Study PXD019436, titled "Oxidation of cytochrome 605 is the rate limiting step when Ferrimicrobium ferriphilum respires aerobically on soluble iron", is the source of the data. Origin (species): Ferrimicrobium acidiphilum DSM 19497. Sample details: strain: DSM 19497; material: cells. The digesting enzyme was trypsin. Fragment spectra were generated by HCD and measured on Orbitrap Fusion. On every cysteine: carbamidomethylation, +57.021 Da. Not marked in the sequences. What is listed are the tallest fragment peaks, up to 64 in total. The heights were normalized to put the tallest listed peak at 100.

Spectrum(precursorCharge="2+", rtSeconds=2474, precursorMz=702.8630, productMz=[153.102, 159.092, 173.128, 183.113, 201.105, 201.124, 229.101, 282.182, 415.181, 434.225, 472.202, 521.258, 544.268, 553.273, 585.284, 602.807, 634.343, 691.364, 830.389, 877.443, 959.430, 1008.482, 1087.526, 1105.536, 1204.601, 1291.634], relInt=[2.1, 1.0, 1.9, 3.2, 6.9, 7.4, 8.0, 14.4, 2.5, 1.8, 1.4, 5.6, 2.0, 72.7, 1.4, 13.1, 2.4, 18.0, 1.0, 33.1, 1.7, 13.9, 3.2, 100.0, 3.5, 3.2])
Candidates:
- LSVPMWGLSGTEK - 99%
Modifications: none
Matched intensity: 99%
Bonds covered: 9 of 12
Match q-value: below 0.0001
Protein match: Uncharacterized protein (FEAC_24950, A0A0D8FU75)
Position in protein: 150-162
Taxon: Ferrimicrobium acidiphilum
Neutral mass: 1403.711 Da
Peptide ends: one end was not made by the enzyme
Order not shown by the fragments: G10-K13
Ion assignments: y4+ (434.225); y5+ (521.258); y6+ (634.343); y7+ (691.364); y8+ (877.443); y9+ (1008.482); y10+ (1105.536); y10++ (553.273); y11+ (1204.601); y11++ (602.807); y12+ (1291.634); b2+ (201.124); y10-H2O+ (1087.526); y10-H2O++ (544.268); b2-H2O+ (183.113); b3-H2O+ (282.182); a2+ (173.128); int. PM-CO (201.105); int. PM (229.101); int. PMW (415.181); int. PMWG (472.202); int. PMWGL (585.284); immonium W (159.092)